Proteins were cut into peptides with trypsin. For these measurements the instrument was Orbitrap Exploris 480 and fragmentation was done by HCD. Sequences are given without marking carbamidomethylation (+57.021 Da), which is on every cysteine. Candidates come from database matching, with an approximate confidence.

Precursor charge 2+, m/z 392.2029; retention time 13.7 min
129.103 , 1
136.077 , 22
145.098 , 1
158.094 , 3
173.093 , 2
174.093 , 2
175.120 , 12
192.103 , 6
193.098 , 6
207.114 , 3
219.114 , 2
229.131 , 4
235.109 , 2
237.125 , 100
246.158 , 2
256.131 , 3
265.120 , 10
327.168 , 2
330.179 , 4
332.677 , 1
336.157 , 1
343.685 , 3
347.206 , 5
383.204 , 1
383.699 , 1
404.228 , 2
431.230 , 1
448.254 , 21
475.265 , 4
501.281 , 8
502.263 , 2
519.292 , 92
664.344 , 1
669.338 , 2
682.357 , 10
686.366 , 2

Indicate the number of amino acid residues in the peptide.
Peptide length = 7 residues.

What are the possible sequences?
#1 TYATTAR, 99%

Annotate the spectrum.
[(136.077, "immonium Y"), (145.098, "internal AT-CO"), (158.094, "y1-NH3"), (173.093, "internal AT"), (175.120, "y1"), (207.114, "internal YA-CO"), (229.131, "y2-NH3"), (235.109, "internal YA"), (237.125, "a2"), (246.158, "y2"), (265.120, "b2"), (330.179, "y3-NH3"), (332.677, "y6-H2O^2"), (336.157, "b3"), (347.206, "y3"), (383.204, "parent-H2O^2"), (431.230, "y4-NH3"), (448.254, "y4"), (501.281, "y5-H2O"), (502.263, "y5-NH3"), (519.292, "y5"), (664.344, "y6-H2O"), (682.357, "y6")]

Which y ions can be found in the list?
y1, y2, y3, y4, y5 and y6.

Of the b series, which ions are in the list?
b2 and b3.